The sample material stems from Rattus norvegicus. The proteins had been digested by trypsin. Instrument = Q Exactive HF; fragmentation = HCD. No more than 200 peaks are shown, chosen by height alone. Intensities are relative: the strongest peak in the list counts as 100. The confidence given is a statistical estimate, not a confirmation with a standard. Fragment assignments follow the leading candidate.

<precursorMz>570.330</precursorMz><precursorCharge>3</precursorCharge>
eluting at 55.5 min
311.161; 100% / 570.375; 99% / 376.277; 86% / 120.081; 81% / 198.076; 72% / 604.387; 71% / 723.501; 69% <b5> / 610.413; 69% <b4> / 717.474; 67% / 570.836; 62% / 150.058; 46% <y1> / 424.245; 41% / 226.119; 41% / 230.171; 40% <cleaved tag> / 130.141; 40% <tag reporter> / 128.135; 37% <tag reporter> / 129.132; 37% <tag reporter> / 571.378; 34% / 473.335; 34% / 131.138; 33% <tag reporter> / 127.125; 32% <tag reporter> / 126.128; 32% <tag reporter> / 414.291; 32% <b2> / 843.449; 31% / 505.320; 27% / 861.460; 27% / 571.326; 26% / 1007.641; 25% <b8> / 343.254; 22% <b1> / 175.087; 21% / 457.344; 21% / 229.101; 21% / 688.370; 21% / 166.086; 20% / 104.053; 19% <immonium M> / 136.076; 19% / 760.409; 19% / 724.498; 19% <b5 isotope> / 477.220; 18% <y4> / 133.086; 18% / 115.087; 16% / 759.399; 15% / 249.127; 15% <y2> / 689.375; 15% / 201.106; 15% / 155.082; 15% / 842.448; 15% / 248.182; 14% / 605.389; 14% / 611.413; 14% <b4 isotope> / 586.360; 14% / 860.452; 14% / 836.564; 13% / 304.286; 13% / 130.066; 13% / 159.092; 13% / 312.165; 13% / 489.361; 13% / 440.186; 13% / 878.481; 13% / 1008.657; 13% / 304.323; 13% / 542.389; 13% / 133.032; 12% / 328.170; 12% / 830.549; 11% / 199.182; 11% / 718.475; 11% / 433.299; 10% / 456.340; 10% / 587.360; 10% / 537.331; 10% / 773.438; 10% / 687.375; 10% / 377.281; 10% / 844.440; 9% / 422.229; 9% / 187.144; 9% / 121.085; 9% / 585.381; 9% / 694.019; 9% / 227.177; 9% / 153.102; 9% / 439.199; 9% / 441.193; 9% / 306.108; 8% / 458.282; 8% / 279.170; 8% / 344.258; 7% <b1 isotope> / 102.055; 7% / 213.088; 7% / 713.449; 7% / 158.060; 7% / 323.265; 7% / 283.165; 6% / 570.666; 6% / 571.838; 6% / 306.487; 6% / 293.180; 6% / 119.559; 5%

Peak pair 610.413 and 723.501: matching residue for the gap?
Difference 113.088, in line with leucine or isoleucine (L/I) (residue mass 113.084).

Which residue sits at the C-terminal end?
Methionine (M)

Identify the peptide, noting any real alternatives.
(+229.16)-LAPVLLGNPQPMVM (confidence 99%)

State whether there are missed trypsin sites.
It has none.

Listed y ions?
y1, y2 and y4.

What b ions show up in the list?
b1, b2, b4, b5 and b8.